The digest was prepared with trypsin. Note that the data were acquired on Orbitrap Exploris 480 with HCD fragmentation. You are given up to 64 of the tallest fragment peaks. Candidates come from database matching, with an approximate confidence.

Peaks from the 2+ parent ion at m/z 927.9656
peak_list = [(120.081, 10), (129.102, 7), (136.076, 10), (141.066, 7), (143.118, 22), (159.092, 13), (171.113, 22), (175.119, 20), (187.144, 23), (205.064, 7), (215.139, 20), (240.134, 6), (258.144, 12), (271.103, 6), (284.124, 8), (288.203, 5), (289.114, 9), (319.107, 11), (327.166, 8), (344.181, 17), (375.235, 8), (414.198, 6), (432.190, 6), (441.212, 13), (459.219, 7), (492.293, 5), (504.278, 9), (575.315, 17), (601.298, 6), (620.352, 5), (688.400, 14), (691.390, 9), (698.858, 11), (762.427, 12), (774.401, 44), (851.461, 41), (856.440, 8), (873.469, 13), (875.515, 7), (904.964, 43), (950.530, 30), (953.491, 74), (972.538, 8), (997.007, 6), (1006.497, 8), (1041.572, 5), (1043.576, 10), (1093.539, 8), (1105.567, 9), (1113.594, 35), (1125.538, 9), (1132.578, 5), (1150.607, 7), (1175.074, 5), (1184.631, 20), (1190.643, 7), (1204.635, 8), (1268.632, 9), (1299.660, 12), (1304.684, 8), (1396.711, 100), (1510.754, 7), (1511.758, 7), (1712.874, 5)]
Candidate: AVSSNPDAYVYLAESIR
Confidence in the match: 99%
Other possibilities: -
Theoretical neutral mass: 1853.9159 Da; Explained intensity: 50%; Cleavages seen: 15 of 16; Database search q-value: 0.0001; Measured neutral mass: 1853.917 Da; Order not shown by the fragments: A1-V2
Assigned peaks: [(136.076, "imm. Y"), (143.118, "a2+"), (171.113, "b2+"), (175.119, "y1+"), (240.134, "b3-H2O+"), (258.144, "b3+"), (271.103, "SSN-H2O internal"), (284.124, "PDA internal"), (288.203, "y2+"), (289.114, "SSN internal"), (327.166, "b4-H2O+"), (375.235, "y3+"), (441.212, "b5-H2O+"), (459.219, "b5+"), (504.278, "y4+"), (575.315, "y5+"), (688.400, "y6+"), (698.858, "y12++"), (851.461, "y7+"), (950.530, "y8+"), (1113.594, "y9+"), (1184.631, "y10+"), (1299.660, "y11+"), (1396.711, "y12+"), (1510.754, "y13+"), (1511.758, "y13+ 13C")]